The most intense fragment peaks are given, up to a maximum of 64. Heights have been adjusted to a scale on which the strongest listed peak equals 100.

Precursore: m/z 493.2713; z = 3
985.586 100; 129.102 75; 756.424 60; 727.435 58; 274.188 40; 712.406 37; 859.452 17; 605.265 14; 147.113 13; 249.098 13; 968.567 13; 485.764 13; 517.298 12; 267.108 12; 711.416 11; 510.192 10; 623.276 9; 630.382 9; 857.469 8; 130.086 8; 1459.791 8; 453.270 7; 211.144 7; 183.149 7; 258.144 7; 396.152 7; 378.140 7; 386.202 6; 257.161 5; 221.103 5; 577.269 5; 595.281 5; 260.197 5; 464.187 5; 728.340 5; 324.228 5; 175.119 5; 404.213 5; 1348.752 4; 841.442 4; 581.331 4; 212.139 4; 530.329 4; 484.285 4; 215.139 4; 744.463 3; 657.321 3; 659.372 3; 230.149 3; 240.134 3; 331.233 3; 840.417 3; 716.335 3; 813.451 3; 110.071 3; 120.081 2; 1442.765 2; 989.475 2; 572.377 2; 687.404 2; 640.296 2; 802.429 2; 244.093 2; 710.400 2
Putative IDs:
* EHENLKPLLEQK, confident, 99%
Chemical formula: C65H108N18O21
Calculated monoisotopic mass: 1476.7936 Da
Error: -1.1 ppm
Precursor neutral mass: 1476.792 Da
Order taken from the database: E10-Q11
Peak assignments:
985.586 100 unassigned; 129.102 75 y1-H2O; 756.424 60 unassigned; 727.435 58 y6; 274.188 40 unassigned; 712.406 37 unassigned; 859.452 17 unassigned; 605.265 14 b5-H2O; 147.113 13 y1; 249.098 13 b2-H2O; 968.567 13 unassigned; 485.764 13 unassigned; 517.298 12 y4; 267.108 12 b2; 711.416 11 unassigned; 510.192 10 b4; 623.276 9 b5; 630.382 9 y5; 857.469 8 unassigned; 130.086 8 y1-NH3; 1459.791 8 unassigned; 453.270 7 internal PLLE; 211.144 7 unassigned; 183.149 7 unassigned; 258.144 7 y2-NH3; 396.152 7 b3; 378.140 7 b3-H2O; 386.202 6 y3-H2O; 257.161 5 y2-H2O; 221.103 5 unassigned; 577.269 5 unassigned; 595.281 5 a5; 260.197 5 unassigned; 464.187 5 unassigned; 728.340 5 unassigned; 324.228 5 internal PLL; 175.119 5 unassigned; 404.213 5 y3; 1348.752 4 y11; 841.442 4 unassigned; 581.331 4 internal PLLEQ; 212.139 4 unassigned; 530.329 4 unassigned; 484.285 4 unassigned; 215.139 4 unassigned; 744.463 3 unassigned; 657.321 3 unassigned; 659.372 3 unassigned; 230.149 3 unassigned; 240.134 3 unassigned; 331.233 3 unassigned; 840.417 3 unassigned; 716.335 3 unassigned; 813.451 3 unassigned; 110.071 3 imm. H; 120.081 2 unassigned; 1442.765 2 unassigned; 989.475 2 unassigned; 572.377 2 unassigned; 687.404 2 unassigned; 640.296 2 unassigned; 802.429 2 unassigned; 244.093 2 unassigned; 710.400 2 unassigned

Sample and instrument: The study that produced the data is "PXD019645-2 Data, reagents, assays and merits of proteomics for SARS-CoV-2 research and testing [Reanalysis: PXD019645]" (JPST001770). Digested with trypsin. Instrument = Orbitrap Fusion Lumos.